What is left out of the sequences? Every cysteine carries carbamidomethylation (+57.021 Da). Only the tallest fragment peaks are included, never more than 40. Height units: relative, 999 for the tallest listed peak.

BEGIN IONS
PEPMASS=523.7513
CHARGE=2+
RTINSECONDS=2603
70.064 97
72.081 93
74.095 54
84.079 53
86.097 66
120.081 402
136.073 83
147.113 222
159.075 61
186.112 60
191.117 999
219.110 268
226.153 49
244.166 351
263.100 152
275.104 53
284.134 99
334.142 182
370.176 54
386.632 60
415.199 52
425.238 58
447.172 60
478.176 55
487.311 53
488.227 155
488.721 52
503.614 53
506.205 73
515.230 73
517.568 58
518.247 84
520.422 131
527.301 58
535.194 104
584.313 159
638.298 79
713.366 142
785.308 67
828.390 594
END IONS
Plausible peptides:
1. AFDEGPWPK, very high
Modified residues: none
Precursor error: +1.1 ppm
Explained intensity: 67%
Bond coverage: 7 of 8
Neutral mass: 1045.488 Da
Order not fixed by the main ion series: P6-W7
Peak assignments:
ion	m/z
a2	191.117
y7	828.390
immonium F	120.081
y2	244.166
b2	219.110
y1	147.113
b3	334.142
y5	584.313
y8++	488.227
y6	713.366
immonium P	70.064
prec-NH3++	515.230
y4	527.301
y2-H2O	226.153

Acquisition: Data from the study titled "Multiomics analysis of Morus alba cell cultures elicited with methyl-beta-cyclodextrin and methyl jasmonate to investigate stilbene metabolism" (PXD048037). Organism of origin: Morus alba. Sample details: material: suspension culture cells; extract: total protein, phenol extraction, tryptic digest. Protein digestion was performed with trypsin. The peptide ions were fragmented by CID; the mass spectrometer was 6550 iFunnel Q-TOF LC/MS.